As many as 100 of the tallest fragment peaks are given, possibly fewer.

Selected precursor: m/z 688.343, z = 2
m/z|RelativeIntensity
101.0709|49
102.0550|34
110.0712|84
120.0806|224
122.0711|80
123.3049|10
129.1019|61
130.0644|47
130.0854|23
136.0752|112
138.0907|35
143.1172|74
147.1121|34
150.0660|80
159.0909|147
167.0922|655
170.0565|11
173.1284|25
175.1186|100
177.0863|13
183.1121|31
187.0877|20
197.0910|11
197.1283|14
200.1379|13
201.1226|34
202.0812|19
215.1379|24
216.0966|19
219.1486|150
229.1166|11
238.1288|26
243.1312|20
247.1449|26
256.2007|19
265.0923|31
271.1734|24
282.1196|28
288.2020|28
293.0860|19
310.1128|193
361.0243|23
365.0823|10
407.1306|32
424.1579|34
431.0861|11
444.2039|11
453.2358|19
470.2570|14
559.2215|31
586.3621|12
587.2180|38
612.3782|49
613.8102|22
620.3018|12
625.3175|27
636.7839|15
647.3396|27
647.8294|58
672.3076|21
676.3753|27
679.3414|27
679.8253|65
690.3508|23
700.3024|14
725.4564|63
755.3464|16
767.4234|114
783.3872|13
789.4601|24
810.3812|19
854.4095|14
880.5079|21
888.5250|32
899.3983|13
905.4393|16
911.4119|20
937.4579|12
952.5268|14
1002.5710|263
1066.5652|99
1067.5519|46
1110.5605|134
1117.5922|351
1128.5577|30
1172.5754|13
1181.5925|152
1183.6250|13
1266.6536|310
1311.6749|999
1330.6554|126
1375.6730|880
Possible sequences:
1. (cam)-HDNYLM(ox)QLLR, probability 40%
2. H(cam)DNYLM(ox)QLLR, probability 30%
The site of the modification is ambiguous.
Observed mass: 1374.671 Da
Peak labels for the first candidate:
precursor 1375.6730
a1 167.0922
y9-CH4SO 1117.5922
y8-CH4SO 1002.5710
b2 310.1128
y9 1181.5925
imm(Y) 136.0752
y1 175.1186
y8 1066.5652
imm(H) 110.0712
precursor-NH3++ 679.8253
y5-CH4SO 612.3782
imm(Q) 101.0709
b4 587.2180
b3 424.1579
y7-CH4SO 888.5250
b3-NH3 407.1306
a4 559.2215
y2 288.2020
a2 282.1196
y5 676.3753
precursor-H2O++ 679.3414
y2-NH3 271.1734
y6 789.4601
a5 672.3076
y7 952.5268
b5 700.3024

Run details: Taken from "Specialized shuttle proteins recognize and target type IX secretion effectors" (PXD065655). The sample analysed here came from Flavobacterium johnsoniae. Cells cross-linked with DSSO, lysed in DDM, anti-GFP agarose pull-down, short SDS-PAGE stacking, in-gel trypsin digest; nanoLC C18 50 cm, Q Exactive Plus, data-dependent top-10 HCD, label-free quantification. Digested with trypsin. Tandem mass spectra were obtained on Q Exactive Plus. The software merged each recognised isotope cluster into one peak at charge 1.